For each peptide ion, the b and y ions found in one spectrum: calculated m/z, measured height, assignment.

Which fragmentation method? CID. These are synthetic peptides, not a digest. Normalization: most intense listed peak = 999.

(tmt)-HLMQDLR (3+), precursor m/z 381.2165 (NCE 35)
```text
175.12 / 20 y1,
240.66 / 60 b2^2+,
266.15 / 10 y4^2+,
288.20 / 549 y2,
306.18 / 50 b3^2+,
331.67 / 50 y5^2+,
367.23 / 180 b1,
370.21 / 70 b4^2+,
388.21 / 20 y6^2+,
403.23 / 70 y3,
427.72 / 999 b5^2+,
480.31 / 280 b2,
531.29 / 290 y4,
611.35 / 80 b3,
662.33 / 50 y5
```

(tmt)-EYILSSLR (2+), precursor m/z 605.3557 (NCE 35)
```text
175.12 / 111 y1,
288.20 / 89 y2,
359.21 / 666 b1,
462.27 / 200 y4,
522.28 / 488 b2,
575.35 / 533 y5,
635.36 / 932 b3,
688.44 / 333 y6,
748.44 / 755 b4,
835.48 / 444 b5,
851.50 / 999 y7,
922.51 / 533 b6,
1035.59 / 200 b7
```

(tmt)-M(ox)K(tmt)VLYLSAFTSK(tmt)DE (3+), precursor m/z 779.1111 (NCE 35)
```text
417.27 / 91 b3^2+,
473.81 / 363 b4^2+,
555.34 / 726 b5^2+,
611.89 / 908 b6^2+,
620.35 / 272 y3,
655.40 / 636 b7^2+,
690.92 / 636 b8^2+,
707.38 / 636 y4,
734.46 / 182 b2,
751.90 / 908 y11^2+,
764.45 / 363 b9^2+,
808.42 / 999 y5,
814.98 / 363 b10^2+,
955.49 / 818 y6,
980.06 / 91 y13^2+,
1026.53 / 454 y7,
1113.56 / 636 y8,
1226.65 / 272 y9,
1389.71 / 182 y10
```

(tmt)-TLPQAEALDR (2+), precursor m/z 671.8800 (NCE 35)
```text
290.15 / 10 y2,
331.22 / 310 b1,
403.23 / 20 y3,
444.30 / 470 b2,
450.23 / 20 y8^2+,
474.27 / 360 y4,
541.35 / 10 b3,
603.31 / 30 y5,
740.45 / 100 b5,
802.41 / 20 y7,
869.49 / 380 b6,
899.46 / 999 y8,
940.53 / 130 b7,
1012.54 / 260 y9,
1053.61 / 80 b8,
1168.64 / 579 b9
```

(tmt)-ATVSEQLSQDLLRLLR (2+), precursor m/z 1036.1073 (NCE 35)
```text
301.21 / 40 b1,
401.29 / 50 y3,
402.26 / 80 b2,
501.32 / 110 b3,
513.82 / 10 y8^2+,
557.39 / 40 y4,
588.36 / 100 b4,
613.88 / 20 y10^2+,
670.47 / 30 y5,
677.91 / 40 y11^2+,
717.40 / 230 b5,
742.43 / 80 y12^2+,
783.56 / 789 y6,
785.95 / 30 y13^2+,
835.97 / 110 b13^2+,
845.46 / 240 b6,
886.01 / 110 y15^2+,
892.51 / 150 b14^2+,
898.58 / 90 y7,
949.05 / 310 b15^2+,
958.54 / 639 b7,
1026.64 / 440 y8,
1045.57 / 60 b8,
1113.67 / 50 y9,
1173.63 / 60 b9,
1226.76 / 30 y10,
1288.66 / 999 b10,
1354.82 / 140 y11,
1401.74 / 60 b11,
1483.86 / 20 y12,
1514.83 / 70 b12,
1570.89 / 30 y13,
1669.96 / 20 y14,
1670.93 / 90 b13,
1771.01 / 20 y15,
1784.01 / 30 b14,
1897.10 / 250 b15
```

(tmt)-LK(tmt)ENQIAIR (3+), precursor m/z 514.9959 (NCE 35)
```text
175.12 / 100 y1,
343.25 / 40 b1,
350.76 / 60 b2^2+,
357.72 / 20 y6^2+,
359.24 / 60 y3,
415.28 / 200 b3^2+,
472.32 / 150 y4,
536.33 / 440 b5^2+,
592.87 / 270 b6^2+,
600.38 / 130 y5,
628.39 / 999 b7^2+,
684.93 / 400 b8^2+,
714.43 / 80 y6,
843.47 / 30 y7
```

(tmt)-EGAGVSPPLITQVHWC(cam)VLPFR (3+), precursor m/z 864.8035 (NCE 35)
```text
322.19 / 10 y2,
359.21 / 60 b1,
416.23 / 30 b2,
419.24 / 430 y3,
487.27 / 90 b3,
489.25 / 40 y7^2+,
532.32 / 210 y4,
544.29 / 130 b4,
557.78 / 180 y8^2+,
607.32 / 50 y9^2+,
631.39 / 120 y5,
643.36 / 420 b5,
671.35 / 30 y10^2+,
721.87 / 180 y11^2+,
730.39 / 959 b6,
778.41 / 110 y12^2+,
791.42 / 609 y6,
808.45 / 689 b14^2+,
827.45 / 30 b7,
834.96 / 70 y13^2+,
883.48 / 30 y14^2+,
901.49 / 330 b15^2+,
924.50 / 10 b8,
932.01 / 460 y15^2+,
975.52 / 150 y16^2+,
977.50 / 869 y7,
981.51 / 260 b16^2+,
1025.06 / 30 y17^2+,
1031.04 / 509 b17^2+,
1037.58 / 420 b9,
1053.57 / 80 y18^2+,
1087.59 / 999 b18^2+,
1089.09 / 200 y19^2+,
1114.56 / 839 y8,
1117.60 / 90 y20^2+,
1150.67 / 280 b10,
1209.65 / 170 b20^2+,
1213.63 / 310 y9,
1251.71 / 90 b11,
1341.69 / 140 y10,
1379.77 / 110 b12,
1442.74 / 250 y11,
1478.84 / 240 b13,
1555.82 / 40 y12,
1668.90 / 20 y13,
1765.96 / 30 y14
```